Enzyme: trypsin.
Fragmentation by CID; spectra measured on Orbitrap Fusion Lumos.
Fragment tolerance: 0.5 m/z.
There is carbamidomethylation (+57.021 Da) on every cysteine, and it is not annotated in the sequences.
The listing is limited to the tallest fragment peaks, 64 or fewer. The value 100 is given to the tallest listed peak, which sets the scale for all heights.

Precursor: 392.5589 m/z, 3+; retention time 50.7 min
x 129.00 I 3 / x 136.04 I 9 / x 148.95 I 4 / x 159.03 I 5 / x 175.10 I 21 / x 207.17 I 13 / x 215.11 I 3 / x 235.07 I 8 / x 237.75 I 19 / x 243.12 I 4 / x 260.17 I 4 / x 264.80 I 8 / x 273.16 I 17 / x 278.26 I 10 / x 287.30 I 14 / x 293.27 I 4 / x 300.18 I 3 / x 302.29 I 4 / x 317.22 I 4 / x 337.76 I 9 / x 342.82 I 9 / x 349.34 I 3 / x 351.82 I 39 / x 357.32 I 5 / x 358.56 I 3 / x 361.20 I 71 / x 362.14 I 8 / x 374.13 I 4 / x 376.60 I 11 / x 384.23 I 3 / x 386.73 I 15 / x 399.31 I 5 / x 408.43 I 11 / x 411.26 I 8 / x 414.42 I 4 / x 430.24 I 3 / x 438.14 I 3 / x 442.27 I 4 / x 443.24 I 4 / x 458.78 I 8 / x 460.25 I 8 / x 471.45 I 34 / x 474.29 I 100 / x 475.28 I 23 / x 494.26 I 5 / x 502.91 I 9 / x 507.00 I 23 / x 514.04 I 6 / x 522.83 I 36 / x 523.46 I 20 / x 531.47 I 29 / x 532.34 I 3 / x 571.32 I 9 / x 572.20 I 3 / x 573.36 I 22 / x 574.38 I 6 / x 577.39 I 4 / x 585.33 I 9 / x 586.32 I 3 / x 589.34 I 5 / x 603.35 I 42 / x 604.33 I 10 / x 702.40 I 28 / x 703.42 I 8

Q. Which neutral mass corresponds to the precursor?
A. The neutral mass is 1174.655 Da, from (m/z − 1.00728) × 3.

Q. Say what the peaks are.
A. 175.10 (y1 +R); 361.20 (y2 +W); 474.29 (y3 +I); 237.75 (y3++); 603.35 (y4 +E); 302.29 (y4++); 458.78 (y7++ +VTL); 522.83 (y8++ +K); 260.17 (b2 +MK); 460.25 (b4 +VT); 573.36 (b5 +L); 287.30 (b5++); 702.40 (b6 +E); 351.82 (b6++); 408.43 (b7++ +I); 585.33 (y4-H2O); 243.12 (b2-NH3); 442.27 (b4-H2O); 278.26 (b5-H2O++); 342.82 (b6-H2O++); 386.73 (prec-H2O+++); 159.03 (immonium W); 362.14 (y2 isotope); 475.28 (y3 isotope); 574.38 (b5 isotope); 604.33 (y4 isotope); 703.42 (b6 isotope)

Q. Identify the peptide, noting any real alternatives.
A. MKVTLEIWR (99%)

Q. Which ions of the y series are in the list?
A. y1, y2, y3, y4, y7 and y8.

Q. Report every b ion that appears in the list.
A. b2, b4, b5, b6 and b7.

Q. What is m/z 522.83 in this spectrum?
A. Peak at m/z 522.83, assigned y8++: the last 8 residues (KVTLEIWR), charge 2+.

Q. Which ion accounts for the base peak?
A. That's y3 at m/z 474.29, in other words the last 3 residues (IWR), charge 1+.